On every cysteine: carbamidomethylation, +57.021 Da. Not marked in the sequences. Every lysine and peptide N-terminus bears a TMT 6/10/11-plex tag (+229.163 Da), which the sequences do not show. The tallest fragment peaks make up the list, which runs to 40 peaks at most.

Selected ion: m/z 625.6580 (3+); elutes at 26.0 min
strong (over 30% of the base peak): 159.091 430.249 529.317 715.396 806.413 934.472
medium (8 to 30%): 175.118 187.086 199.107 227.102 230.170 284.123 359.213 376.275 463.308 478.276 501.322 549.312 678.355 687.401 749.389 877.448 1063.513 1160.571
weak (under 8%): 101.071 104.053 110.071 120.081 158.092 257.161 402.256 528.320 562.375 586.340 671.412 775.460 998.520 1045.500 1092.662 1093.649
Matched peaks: 175.118 [y1 +R], 478.276 [y4 +GFV], 549.312 [y5 +A], 678.355 [y6 +E], 749.389 [y7 +A], 806.413 [y8 +G], 877.448 [y9 +A], 934.472 [y10 +G], 1063.513 [y11 +E], 1160.571 [y12 +P], 359.213 [b1 +E], 430.249 [b2 +A], 529.317 [b3 +V], 715.396 [b4 +W], 998.520 [b7 +PEG], 158.092 [y1-NH3], 257.161 [y2-NH3], 1045.500 [y11-H2O], 402.256 [a2], 501.322 [a3], 687.401 [a4], 199.107 [internal PE-CO], 227.102 [internal PE], 284.123 [internal PEG], 120.081 [F immonium], 159.091 [W immonium], 230.170 [intact tag]
Assignment: EAVWPEGAGAEAGFVR
Chance of being right: 0.99
Lower-ranked matches: none found
Bond coverage: 13 of 15
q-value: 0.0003
Source protein: DNA mismatch repair protein (MSH2, A0A8V0Z2L4)
Residues: 14-29
Precursor neutral mass: 1873.952 Da
Order not shown by the fragments: G13-V15

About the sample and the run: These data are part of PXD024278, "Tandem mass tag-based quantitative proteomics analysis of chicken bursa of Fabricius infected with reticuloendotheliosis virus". Sample organism: Gallus gallus. Bursa ground in liquid nitrogen, TCA/acetone precipitation, SDS lysis, trypsin digestion, TMT labelling and pooling, high-pH reversed-phase fractionation into 6 fractions; nanoLC (EASY-nLC 1000) Q Exactive Plus DDA. Proteolysis was carried out with trypsin. Instrument and fragmentation method: Q Exactive Plus, HCD.